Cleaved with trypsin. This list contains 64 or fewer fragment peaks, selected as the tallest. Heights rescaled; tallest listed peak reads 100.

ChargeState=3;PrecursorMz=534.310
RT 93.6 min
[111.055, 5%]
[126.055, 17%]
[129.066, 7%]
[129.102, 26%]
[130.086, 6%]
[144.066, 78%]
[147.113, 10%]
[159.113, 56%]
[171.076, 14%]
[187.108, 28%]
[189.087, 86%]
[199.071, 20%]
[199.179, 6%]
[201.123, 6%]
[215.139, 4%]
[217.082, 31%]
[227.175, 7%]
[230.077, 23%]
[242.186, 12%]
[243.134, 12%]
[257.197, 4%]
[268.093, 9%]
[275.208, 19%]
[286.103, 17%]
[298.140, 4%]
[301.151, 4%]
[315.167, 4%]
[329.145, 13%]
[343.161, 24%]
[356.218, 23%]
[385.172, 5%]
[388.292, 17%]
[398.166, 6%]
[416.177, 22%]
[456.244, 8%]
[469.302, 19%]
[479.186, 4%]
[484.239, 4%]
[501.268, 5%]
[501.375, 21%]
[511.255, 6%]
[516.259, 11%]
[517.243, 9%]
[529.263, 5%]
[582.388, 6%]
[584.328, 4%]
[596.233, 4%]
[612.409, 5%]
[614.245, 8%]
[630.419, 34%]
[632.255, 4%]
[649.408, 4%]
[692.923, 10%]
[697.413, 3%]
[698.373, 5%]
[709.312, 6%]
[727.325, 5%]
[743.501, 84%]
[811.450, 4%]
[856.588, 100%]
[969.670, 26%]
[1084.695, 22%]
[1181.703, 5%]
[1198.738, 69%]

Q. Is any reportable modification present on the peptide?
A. None to report.

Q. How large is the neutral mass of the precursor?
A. The calculation (m/z − 1.00728) × 3 returns 1599.908 Da.

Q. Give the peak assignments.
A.
856.588  y7
189.087  a2
743.501  y6
1198.738  y10
159.113  int SV-CO
630.419  y5
217.082  b2
187.108  int SV
129.102  y1-H2O
969.670  y8
343.161  int NDI
356.218  int ILE
230.077  int ND
1084.695  y9
416.177  int SVND
501.375  y4
199.071  b2-H2O
275.208  y2
469.302  int IILE
388.292  y3
286.103  b3-H2O
329.145  int VND
243.134  int LE
242.186  int LK
692.923  y12^2+
147.113  y1
614.245  b6-H2O
456.244  int NDII
227.175  int II
199.179  int II-CO
130.086  y1-NH3
1181.703  y10-NH3
727.325  b7-H2O
385.172  b4-H2O
612.409  y5-H2O
301.151  int SVN
632.255  b6
257.197  y2-H2O
649.408  y11^2+
215.139  int LE-CO

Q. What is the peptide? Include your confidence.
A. DTSVNDIILEILKK (prob. 99%)

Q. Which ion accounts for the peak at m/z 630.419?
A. The annotation at m/z 630.419 is y5, which stands for the last 5 residues (EILKK), charge 1+.

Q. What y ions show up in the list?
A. y1, y2, y3, y4, y5, y6, y7, y8, y9, y10, y11 and y12.

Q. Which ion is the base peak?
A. The ion observed at m/z 856.588 is y7. It represents the last 7 residues (ILEILKK), charge 1+.